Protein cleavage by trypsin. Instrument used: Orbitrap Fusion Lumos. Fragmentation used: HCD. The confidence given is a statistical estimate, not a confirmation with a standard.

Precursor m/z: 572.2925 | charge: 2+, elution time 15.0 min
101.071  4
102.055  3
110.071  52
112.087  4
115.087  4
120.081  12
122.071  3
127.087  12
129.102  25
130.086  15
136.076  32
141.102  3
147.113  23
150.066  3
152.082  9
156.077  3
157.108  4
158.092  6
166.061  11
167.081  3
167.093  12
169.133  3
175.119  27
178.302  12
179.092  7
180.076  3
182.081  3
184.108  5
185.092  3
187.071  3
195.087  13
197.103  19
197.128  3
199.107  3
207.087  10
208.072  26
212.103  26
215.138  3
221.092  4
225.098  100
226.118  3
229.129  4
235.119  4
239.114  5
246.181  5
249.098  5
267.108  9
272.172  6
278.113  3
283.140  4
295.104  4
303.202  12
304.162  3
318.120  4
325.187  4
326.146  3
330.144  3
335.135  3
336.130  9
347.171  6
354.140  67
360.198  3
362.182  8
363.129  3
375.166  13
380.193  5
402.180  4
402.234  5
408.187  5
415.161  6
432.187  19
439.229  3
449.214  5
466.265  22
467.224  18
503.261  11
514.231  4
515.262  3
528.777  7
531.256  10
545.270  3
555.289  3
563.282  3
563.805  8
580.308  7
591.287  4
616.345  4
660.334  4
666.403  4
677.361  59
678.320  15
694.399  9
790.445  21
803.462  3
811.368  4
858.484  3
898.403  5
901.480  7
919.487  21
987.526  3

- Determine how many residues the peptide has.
  It has 10 residues.

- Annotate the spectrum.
  147.113 [y1 +K] | 246.181 [y2 +V] | 303.202 [y3 +G] | 466.265 [y4 +Y] | 580.308 [y5 +N] | 677.361 [y6 +P] | 790.445 [y7 +L] | 919.487 [y8 +E] | 528.777 [y9²⁺ +H] | 225.098 [b2 +SH] | 354.140 [b3 +E] | 467.224 [b4 +L] | 678.320 [b6 +PN] | 898.403 [b8 +YG] | 129.102 [y1-H2O] | 130.086 [y1-NH3] | 660.334 [y6-NH3] | 901.480 [y8-H2O] | 207.087 [b2-H2O] | 336.130 [b3-H2O] | 449.214 [b4-H2O] | 197.103 [a2] | 326.146 [a3] | 439.229 [a4] | 563.282 [precursor-H2O²⁺] | 184.108 [internal PN-CO] | 212.103 [internal PN] | 221.092 [internal YG] | 239.114 [internal HE-CO] | 249.098 [internal HE-H2O] | 267.108 [internal HE] | 278.113 [internal NY] | 325.187 [internal LPN] | 335.135 [internal NYG] | 362.182 [internal HEL-H2O] | 375.166 [internal PNY] | 380.193 [internal HEL] | 432.187 [internal PNYG] | 531.256 [internal PNYGV] | 102.055 [immonium E] | 110.071 [immonium H] | 136.076 [immonium Y]

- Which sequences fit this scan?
  SHELPNYGVK
Probability correct: 99%

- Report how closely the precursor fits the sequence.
  Computed m/z 572.2933, giving -1.4 ppm error.

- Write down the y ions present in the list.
  y1, y2, y3, y4, y5, y6, y7, y8 and y9.

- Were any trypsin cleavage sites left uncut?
  No, none.